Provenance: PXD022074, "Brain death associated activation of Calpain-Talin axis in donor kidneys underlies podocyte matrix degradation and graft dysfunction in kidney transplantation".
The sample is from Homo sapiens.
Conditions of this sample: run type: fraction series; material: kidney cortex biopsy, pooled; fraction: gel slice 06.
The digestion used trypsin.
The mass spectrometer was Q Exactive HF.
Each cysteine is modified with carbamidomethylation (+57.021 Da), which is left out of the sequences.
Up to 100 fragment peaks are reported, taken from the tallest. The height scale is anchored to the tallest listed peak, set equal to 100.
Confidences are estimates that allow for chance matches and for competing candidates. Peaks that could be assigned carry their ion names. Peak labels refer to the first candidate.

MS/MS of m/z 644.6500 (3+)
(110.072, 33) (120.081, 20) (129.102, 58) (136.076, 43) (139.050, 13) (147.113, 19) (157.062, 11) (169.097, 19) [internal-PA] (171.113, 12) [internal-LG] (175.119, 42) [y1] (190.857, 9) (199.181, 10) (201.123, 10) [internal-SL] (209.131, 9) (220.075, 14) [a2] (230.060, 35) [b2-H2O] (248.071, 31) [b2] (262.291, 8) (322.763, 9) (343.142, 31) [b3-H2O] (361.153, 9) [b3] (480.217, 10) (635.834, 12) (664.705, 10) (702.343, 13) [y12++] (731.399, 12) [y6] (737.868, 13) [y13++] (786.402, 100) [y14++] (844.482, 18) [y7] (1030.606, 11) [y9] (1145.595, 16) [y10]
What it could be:
* CSLPAEEDSVLEKLGER 0.99
Modifications: only the fixed ones
Formula: C80H134N22O31S
Calculated mass: 1930.9306 Da
Intensity explained: 59%
Backbone bonds with an ion: 9 of 16
Source protein: Microtubule-associated protein 4 (MAP4, P27816)
Location: 635-651
Taxon: Homo sapiens
Observed mass: 1930.928 Da
Residues the ladder does not order: C1-S2, S9-V10, E12-E16